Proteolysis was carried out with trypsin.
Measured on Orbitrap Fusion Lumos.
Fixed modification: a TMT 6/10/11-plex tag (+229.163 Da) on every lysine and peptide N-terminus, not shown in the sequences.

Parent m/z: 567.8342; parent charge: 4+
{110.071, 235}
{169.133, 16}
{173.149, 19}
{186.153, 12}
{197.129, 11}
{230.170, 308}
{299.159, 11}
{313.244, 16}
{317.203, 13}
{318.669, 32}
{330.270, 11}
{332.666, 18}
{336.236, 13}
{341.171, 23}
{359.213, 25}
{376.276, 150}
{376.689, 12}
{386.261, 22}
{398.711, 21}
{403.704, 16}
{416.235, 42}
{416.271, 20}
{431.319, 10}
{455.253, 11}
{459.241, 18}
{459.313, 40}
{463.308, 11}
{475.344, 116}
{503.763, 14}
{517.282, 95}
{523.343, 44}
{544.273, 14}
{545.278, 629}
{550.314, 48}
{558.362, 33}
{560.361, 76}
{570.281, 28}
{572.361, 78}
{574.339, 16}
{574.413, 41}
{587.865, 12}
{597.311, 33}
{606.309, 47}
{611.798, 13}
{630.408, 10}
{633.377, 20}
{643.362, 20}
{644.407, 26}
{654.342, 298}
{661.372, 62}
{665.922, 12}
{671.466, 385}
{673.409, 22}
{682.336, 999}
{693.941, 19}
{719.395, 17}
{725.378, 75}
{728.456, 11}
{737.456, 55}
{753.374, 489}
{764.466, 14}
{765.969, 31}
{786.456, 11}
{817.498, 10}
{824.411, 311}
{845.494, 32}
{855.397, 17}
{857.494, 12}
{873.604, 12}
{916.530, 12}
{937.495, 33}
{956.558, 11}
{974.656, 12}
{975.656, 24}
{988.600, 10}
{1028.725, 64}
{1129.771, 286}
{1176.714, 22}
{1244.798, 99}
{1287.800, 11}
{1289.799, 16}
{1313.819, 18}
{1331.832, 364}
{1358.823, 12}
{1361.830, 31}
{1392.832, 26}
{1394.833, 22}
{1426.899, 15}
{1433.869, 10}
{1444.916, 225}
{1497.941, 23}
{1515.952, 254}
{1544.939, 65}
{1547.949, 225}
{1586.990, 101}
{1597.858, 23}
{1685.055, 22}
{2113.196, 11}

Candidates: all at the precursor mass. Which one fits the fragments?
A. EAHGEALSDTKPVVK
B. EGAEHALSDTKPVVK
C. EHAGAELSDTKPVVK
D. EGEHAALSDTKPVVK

D; EGEHAALSDTKPVVK. Series b and y, matched ions: 17 for A, 18 for B, 15 for C and 21 for D.

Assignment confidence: 0.99
Peaks accounted for: 376.276 [y1 +K] | 475.344 [y2 +V] | 574.413 [y3 +V] | 671.466 [y4 +P] | 336.236 [y4^2] | 1028.725 [y5 +K] | 1129.771 [y6 +T] | 1244.798 [y7 +D] | 1331.832 [y8 +S] | 1444.916 [y9 +L] | 1515.952 [y10 +A] | 1586.990 [y11 +A] | 359.213 [b1 +E] | 416.235 [b2 +G] | 545.278 [b3 +E] | 682.336 [b4 +H] | 753.374 [b5 +A] | 824.411 [b6 +A] | 937.495 [b7 +L] | 570.281 [b9^2 +SD] | 1597.858 [b11 +TK] | 1313.819 [y8-H2O] | 1426.899 [y9-H2O] | 1497.941 [y10-H2O] | 332.666 [b4-H2O^2] | 403.704 [b6-H2O^2] | 503.763 [b8-H2O^2] | 611.798 [b10-H2O^2] | 517.282 [a3] | 654.342 [a4] | 725.378 [a5] | 169.133 [internal PV-CO] | 197.129 [internal PV] | 431.319 [internal TK-CO] | 459.313 [internal TK] | 574.339 [internal DTK] | 661.372 [internal SDTK] | 110.071 [Imm-H] | 230.170 [intact tag]